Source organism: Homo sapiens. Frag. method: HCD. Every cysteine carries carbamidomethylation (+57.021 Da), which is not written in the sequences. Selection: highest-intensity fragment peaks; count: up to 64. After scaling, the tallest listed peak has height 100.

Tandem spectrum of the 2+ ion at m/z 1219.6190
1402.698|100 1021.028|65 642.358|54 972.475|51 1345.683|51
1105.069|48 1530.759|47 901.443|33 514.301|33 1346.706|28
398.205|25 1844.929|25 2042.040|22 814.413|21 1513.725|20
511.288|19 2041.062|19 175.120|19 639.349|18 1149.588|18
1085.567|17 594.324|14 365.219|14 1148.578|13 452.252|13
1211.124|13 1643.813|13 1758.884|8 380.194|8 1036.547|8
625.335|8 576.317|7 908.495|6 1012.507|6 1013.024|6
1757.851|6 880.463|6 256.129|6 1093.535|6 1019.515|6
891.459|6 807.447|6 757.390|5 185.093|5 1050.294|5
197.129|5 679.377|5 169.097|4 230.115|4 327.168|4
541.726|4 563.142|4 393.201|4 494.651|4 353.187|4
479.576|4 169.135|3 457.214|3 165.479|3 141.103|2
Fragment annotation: internal PA-CO = 141.103, internal PA = 169.097, internal PV-CO = 169.135, y1 = 175.120, internal SP = 185.093, internal PV = 197.129, b3 = 230.115, internal ASP = 256.129, b4 = 327.168, internal PAPV = 365.219, b5-H2O = 380.194, b5 = 398.205, internal PAPVS = 452.252, internal PVSNL = 511.288, y4 = 514.301, b7-H2O = 576.317, b7 = 594.324, y5-NH3 = 625.335, internal PVSNLQ = 639.349, y5 = 642.358, y6 = 757.390, y7 = 814.413, b10-NH3 = 891.459, y8 = 901.443, b10 = 908.495, y9 = 972.475, y19-NH3^2 = 1012.507, b11-NH3 = 1019.515, y19^2 = 1021.028, b11 = 1036.547, y10 = 1085.567, y21^2 = 1105.069, y22^2 = 1148.578, parent-NH3^2 = 1211.124, y12 = 1345.683, y13 = 1402.698, y14-NH3 = 1513.725, y14 = 1530.759, y17 = 1844.929, y19 = 2041.062
Interpretation: AASPAPVSNLQGPYLASGDQPLER 99%
Calculated monoisotopic mass: 2437.2238 Da | Error: -0.1 ppm | Intensity explained: 84% | Backbone bonds with an ion: 16 of 23 | Organism: Homo sapiens | Order taken from the database: P6-V7, S8-L10, P13-Y14, P21-E23